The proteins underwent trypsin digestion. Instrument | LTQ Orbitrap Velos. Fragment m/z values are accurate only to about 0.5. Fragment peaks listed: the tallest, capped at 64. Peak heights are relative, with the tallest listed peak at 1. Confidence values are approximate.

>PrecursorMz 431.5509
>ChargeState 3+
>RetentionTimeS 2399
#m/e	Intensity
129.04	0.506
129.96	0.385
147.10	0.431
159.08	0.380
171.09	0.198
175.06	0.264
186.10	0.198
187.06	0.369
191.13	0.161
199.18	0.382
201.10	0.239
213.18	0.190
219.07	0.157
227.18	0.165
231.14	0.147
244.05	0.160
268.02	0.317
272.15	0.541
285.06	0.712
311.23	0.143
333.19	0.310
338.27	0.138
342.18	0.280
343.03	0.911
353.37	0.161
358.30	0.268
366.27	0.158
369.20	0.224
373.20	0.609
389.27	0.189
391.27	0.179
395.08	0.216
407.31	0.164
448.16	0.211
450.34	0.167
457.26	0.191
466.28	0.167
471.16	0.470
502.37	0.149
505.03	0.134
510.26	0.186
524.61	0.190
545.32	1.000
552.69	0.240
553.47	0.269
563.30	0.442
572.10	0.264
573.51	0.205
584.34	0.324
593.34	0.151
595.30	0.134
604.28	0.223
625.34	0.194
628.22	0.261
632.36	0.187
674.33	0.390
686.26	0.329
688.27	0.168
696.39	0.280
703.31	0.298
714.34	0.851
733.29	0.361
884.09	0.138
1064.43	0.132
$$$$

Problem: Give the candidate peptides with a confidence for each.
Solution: FHYDGKPDSVK
Est. probability: 0.99

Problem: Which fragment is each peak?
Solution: {"147.10": "y1", "333.19": "y3", "545.32": "y5", "505.03": "y9 2+", "573.51": "y10 2+", "285.06": "b2", "563.30": "b4", "129.04": "y1-H2O", "448.16": "b3 or y4"}

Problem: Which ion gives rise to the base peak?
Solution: That peak, m/z 545.32, is y5: the last 5 residues (PDSVK), charge 1+.

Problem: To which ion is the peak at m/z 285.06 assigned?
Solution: m/z 285.06 is b2: the first 2 residues (FH), charge 1+.

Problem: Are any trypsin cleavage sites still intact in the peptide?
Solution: It has none.

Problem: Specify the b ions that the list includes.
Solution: b2 and b4.